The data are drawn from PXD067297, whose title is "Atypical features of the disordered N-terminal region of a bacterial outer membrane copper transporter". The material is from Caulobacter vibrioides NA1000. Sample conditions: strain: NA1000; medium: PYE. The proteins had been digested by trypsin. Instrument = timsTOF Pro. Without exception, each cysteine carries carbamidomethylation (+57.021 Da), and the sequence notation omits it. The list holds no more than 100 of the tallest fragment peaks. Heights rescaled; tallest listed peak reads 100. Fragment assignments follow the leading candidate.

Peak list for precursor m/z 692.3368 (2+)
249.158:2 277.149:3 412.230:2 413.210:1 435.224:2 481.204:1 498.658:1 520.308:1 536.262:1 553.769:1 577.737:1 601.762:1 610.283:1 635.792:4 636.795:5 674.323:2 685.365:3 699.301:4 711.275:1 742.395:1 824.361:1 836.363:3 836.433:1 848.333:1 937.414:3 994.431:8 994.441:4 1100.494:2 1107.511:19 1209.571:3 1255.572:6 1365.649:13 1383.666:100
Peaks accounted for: 412.230 [y4] | 699.301 [y7 +GDN[+0.9840]] | 836.363 [y8 +H] | 937.414 [y9 +T] | 994.431 [y10 +G] | 1107.511 [y11 +L] | 635.792 [y12^2 +Y] | 685.365 [b6] | 742.395 [b7 +G] | 1100.494 [b11] | 610.283 [b12-H2O^2] | 249.158 [a2] | 1383.666 [precursor] | 435.224 [internal-YLGT]
Hits:
1) IYLGTHGDN[+0.9840]GAHK (prob. 0.90)
PTMs: deamidation on N9
Monoisotopic mass: 1382.6579 Da
Matched intensity: 76%
Taxon: Caulobacter vibrioides
Neutral mass: 1382.659 Da